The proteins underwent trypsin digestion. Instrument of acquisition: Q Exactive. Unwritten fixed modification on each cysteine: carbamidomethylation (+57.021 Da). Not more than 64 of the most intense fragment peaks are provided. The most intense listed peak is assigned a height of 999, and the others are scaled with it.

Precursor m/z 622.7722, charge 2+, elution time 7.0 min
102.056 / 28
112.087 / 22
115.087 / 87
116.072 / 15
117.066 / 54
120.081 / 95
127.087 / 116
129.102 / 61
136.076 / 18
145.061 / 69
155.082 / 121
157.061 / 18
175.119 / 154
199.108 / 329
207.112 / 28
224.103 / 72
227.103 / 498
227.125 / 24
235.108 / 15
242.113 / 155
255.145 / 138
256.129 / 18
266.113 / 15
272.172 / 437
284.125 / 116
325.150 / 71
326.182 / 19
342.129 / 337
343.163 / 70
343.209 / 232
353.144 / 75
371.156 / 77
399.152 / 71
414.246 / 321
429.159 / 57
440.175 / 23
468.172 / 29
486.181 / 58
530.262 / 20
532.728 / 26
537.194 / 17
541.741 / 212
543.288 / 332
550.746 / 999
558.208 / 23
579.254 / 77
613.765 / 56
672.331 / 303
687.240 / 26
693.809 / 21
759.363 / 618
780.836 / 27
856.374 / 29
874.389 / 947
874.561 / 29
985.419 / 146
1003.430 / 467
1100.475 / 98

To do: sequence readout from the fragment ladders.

The precursor has m/z 622.7722 and charge 2+, which gives a neutral mass of 1243.530 Da.

The y ions, taken from the C-terminus, build up from water plus a proton (19.018):
y1 175.119: +156.101 = R
y2 272.172: +97.053 = P
y3 343.209: +71.037 = A
y4 414.246: +71.037 = A
y5 543.288: +129.042 = E
y6 672.331: +129.043 = E
y7 759.363: +87.032 = S
y8 874.389: +115.026 = D
y9 1003.430: +129.041 = E
y10 1100.475: +97.045 = P
Taking the last y ion from MH+ leaves 144.06 = a gap that could be G + S

b series (read from the N-terminus; start 1.007, a proton):
b2 145.061: +144.054 = a gap that could be G + S
b3 242.113: +97.052 = P
b4 371.156: +129.043 = E
b5 486.181: +115.025 = D

So far the sequence reads (144.054 Da)PEDSEEAAPR, with masses in place of the unread parts.

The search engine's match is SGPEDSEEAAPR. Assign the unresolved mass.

SG accounts for the 144.054 gap (calc. 144.053).
Peptide mass: 1243.532 Da (calculated).

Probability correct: 99%
Identified fragments:
m/z 102.056: immonium E
m/z 112.087: immonium R-NH3
m/z 117.066: a(2)
m/z 127.087: internal GP-CO
m/z 145.061: b(2)
m/z 155.082: internal GP
m/z 175.119: y(1)
m/z 199.108: internal PE-CO
m/z 224.103: b(3)-H2O
m/z 227.103: internal PE
m/z 242.113: b(3)
m/z 255.145: y(2)-NH3
m/z 266.113: internal GPE-H2O
m/z 272.172: y(2)
m/z 284.125: internal GPE
m/z 326.182: y(3)-NH3
m/z 342.129: internal PED
m/z 343.163: a(4)
m/z 343.209: y(3)
m/z 353.144: b(4)-H2O
m/z 371.156: b(4)
m/z 399.152: internal GPED
m/z 414.246: y(4)
m/z 429.159: internal PEDS
m/z 468.172: b(5)-H2O
m/z 486.181: b(5)
m/z 541.741: y(10)-H2O(2+)
m/z 543.288: y(5)
m/z 550.746: y(10)(2+)
m/z 558.208: internal PEDSE
m/z 579.254: y(11)(2+)
m/z 613.765: parent-H2O(2+)
m/z 672.331: y(6)
m/z 759.363: y(7)
m/z 856.374: y(8)-H2O
m/z 874.389: y(8)
m/z 985.419: y(9)-H2O
m/z 1003.430: y(9)
m/z 1100.475: y(10)